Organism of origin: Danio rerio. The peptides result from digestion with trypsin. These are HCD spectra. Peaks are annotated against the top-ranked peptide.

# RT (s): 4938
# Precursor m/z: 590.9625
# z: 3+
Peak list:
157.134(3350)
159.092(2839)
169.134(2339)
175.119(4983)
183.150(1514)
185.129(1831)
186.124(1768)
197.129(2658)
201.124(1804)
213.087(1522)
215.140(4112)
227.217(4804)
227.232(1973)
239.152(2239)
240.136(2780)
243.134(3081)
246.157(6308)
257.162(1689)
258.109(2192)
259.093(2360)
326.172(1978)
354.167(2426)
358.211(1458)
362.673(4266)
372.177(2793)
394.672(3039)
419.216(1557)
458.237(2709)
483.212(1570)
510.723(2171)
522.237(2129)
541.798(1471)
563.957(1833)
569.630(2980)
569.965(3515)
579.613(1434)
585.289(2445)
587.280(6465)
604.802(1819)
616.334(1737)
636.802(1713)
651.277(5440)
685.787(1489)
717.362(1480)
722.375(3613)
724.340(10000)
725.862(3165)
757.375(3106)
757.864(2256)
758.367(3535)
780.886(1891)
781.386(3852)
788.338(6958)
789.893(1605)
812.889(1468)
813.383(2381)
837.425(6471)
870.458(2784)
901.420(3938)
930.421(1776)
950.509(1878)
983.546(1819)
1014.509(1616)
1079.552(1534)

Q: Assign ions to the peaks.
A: {"y(6)-64": 724.340, "y(6)": 788.338, "y(7)-64": 837.425, "y(5)-64": 587.280, "y(2)": 246.157, "y(5)": 651.277, "y(1)": 175.119, "y(6)-64^2": 362.673, "y(7)": 901.420, "y(12)^2 M+1": 758.367, "precursor-64^3 M+1": 569.965, "y(12)-64^2": 725.862, "b(6)": 757.375, "y(6)^2": 394.672, "precursor-64^3": 569.630, "int(ELE)": 372.177, "b(7)": 870.458, "b(2)-17": 240.136, "y(4)-64": 458.237, "precursor-17^3": 585.289, "int(ELE-18)": 354.167, "y(13)-17^2": 813.383, "y(12)^2": 757.864, "b(2)-18": 239.152, "y(4)": 522.237, "y(8)-64": 950.509, "y(10)-64^2": 604.802, "b(8)": 983.546, "y(10)^2": 636.802, "b(2)": 257.162, "y(8)": 1014.509, "y(9)-64": 1079.552, "y(13)-18^2": 812.889, "a(3)": 358.211}

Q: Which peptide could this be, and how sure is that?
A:
1) KQELEEILHEM(ox)EAR (99%)

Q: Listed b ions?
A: b2, b6, b7 and b8.

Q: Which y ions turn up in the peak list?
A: y1, y2, y4, y5, y6, y7, y8, y10 and y12.

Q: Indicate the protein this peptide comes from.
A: Myosin-11a isoform X1 (myh11a, A0A8M9QFE6), residues 924 to 937.

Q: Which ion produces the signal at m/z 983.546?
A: m/z: 983.546 | Ion: b(8) | Description: the first 8 residues (KQELEEIL), charge 1+